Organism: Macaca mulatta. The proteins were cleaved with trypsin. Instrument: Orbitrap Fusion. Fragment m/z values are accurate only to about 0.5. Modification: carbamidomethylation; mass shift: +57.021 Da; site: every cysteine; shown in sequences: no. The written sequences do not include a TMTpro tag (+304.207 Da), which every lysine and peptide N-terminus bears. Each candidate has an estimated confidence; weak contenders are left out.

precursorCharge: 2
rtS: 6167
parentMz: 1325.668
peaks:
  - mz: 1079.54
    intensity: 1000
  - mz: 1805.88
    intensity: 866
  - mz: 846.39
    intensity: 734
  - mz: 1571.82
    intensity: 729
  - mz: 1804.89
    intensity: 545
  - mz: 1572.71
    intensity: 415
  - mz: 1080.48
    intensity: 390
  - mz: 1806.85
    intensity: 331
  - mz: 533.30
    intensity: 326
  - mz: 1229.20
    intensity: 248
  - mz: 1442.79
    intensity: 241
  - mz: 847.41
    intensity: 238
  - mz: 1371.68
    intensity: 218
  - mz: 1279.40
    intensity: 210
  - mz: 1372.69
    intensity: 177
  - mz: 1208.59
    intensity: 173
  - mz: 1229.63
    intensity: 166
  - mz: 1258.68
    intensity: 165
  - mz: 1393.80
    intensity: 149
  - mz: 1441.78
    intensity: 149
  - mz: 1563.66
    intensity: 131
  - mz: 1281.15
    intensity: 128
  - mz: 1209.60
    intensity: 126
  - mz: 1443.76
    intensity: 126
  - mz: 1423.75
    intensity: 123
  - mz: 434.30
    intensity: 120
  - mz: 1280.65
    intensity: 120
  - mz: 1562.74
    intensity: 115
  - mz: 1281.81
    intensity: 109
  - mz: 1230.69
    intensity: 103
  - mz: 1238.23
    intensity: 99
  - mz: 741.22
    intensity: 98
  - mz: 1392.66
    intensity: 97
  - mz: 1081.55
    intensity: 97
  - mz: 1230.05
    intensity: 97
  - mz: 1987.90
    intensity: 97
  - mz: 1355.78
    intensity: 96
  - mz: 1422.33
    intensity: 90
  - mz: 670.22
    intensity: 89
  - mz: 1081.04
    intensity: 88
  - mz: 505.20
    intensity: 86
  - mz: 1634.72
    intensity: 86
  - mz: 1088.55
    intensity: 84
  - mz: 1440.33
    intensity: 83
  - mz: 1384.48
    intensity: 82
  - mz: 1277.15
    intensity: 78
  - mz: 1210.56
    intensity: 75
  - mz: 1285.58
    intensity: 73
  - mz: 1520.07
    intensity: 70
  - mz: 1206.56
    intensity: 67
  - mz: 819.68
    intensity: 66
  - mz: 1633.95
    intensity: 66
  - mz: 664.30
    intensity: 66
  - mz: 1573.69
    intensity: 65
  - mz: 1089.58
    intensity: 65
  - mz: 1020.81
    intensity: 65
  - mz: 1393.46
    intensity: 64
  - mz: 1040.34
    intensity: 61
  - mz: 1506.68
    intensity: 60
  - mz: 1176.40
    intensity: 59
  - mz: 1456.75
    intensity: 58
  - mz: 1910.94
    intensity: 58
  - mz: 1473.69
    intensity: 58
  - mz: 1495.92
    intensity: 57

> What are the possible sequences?
EVPTDGNAGLLAEPQIAMFCGR [0.99]

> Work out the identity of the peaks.
434.30 -> b1+, 505.20 -> a2+, 533.30 -> b2+, 670.22 -> y5+, 741.22 -> y6+, 846.39 -> b5+, 847.41 -> b5+ isotope, 1079.54 -> y9+, 1080.48 -> y9+ isotope, 1088.55 -> b8+, 1089.58 -> b8+ isotope, 1208.59 -> y10+, 1209.60 -> y10+ isotope, 1258.68 -> b10+, 1371.68 -> b11+, 1372.69 -> b11+ isotope, 1392.66 -> y12+, 1393.46 -> y12+ isotope, 1442.79 -> b12+, 1443.76 -> b12+ isotope, 1562.74 -> y14+, 1563.66 -> y14+ isotope, 1571.82 -> b13+, 1572.71 -> b13+ isotope, 1633.95 -> y15+, 1804.89 -> y17+

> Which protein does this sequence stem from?
Amyloid-beta A4 protein (EGK_13348, A0A8J8XRV9), residues 19 to 40; number of other genes with the same peptide: 1.

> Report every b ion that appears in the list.
b1, b2, b5, b8, b10, b11, b12 and b13.